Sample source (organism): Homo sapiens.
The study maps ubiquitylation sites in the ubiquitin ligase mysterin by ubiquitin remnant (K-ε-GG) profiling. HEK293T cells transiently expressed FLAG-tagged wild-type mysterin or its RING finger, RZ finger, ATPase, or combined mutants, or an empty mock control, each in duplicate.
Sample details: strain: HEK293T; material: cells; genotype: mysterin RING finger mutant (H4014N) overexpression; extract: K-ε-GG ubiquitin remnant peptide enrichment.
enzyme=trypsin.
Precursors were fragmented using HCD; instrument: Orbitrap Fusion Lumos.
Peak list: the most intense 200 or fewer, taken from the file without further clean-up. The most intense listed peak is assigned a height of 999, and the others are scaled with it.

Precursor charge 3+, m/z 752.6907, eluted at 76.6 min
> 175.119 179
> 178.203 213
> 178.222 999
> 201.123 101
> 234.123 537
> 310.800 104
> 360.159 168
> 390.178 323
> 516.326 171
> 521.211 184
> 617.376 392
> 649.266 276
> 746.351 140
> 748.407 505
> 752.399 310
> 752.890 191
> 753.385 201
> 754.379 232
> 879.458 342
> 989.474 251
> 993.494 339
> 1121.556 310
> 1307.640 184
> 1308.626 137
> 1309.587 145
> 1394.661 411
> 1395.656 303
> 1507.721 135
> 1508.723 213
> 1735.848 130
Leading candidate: NFQMEVLSGEQNMMTK[GG]VR
Probability correct: 99%
Also possible: none close
Calculated monoisotopic mass: 2255.0497 Da; Matched intensity: 67%; Bonds covered: 12 of 17; Protein match: tRNA (guanine(37)-N(1))-methyltransferase (TRMT5, Q32P41); Neutral mass: 2255.050 Da; Order not fixed by the main ion series: N1-Q3, E5-V6, G9-E10, K16-V17
Identified fragments: [(175.119, "y1"), (201.123, "int LS"), (234.123, "a2"), (360.159, "int MEV"), (390.178, "b3"), (516.326, "y3"), (521.211, "b4"), (617.376, "y4"), (748.407, "y5"), (754.379, "y12^2+"), (879.458, "y6"), (989.474, "y16-17^2+"), (993.494, "y7"), (1121.556, "y8"), (1307.640, "y10"), (1394.661, "y11"), (1395.656, "y11 isotope"), (1507.721, "y12"), (1508.723, "y12 isotope"), (1735.848, "y14")]